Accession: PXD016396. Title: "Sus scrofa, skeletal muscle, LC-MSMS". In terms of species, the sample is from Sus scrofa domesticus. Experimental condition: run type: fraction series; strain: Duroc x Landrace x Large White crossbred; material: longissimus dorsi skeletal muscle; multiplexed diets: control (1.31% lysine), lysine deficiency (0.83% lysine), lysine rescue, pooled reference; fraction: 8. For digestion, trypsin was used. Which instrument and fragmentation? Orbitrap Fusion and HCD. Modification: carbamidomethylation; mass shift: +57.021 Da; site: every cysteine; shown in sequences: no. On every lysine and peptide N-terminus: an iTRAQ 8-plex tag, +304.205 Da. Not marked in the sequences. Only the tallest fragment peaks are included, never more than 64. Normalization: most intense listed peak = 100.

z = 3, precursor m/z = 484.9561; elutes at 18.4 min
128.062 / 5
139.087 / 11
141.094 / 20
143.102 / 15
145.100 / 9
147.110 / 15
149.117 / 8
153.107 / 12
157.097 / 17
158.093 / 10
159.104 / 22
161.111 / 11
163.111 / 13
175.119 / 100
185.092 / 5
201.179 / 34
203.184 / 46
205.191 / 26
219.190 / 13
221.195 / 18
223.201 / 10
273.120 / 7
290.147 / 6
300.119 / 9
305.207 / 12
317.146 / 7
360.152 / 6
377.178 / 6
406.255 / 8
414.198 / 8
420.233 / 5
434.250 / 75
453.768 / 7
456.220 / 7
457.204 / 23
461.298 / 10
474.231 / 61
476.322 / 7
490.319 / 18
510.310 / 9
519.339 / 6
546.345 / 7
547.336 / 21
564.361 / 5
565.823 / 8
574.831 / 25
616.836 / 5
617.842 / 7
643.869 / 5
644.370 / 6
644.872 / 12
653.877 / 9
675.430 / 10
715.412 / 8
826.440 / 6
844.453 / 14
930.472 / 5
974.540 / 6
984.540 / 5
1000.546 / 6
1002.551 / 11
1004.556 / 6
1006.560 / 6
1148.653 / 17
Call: EIKPSDR, high, 99%
Modifications: only the fixed ones; Matched intensity: 41%; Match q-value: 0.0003; Precursor neutral mass: 1451.846 Da; Order not fixed by the main ion series: none
Assignments: 158.093 y1-NH3, 175.119 y1, 273.120 y2-NH3, 290.147 y2, 300.119 PSD internal, 360.152 y3-NH3, 377.178 y3, 406.255 a1, 434.250 b1, 453.768 y5++, 456.220 y4-H2O, 457.204 y4-NH3, 474.231 y4, 490.319 b3++, 510.310 y6++, 519.339 a2, 547.336 b2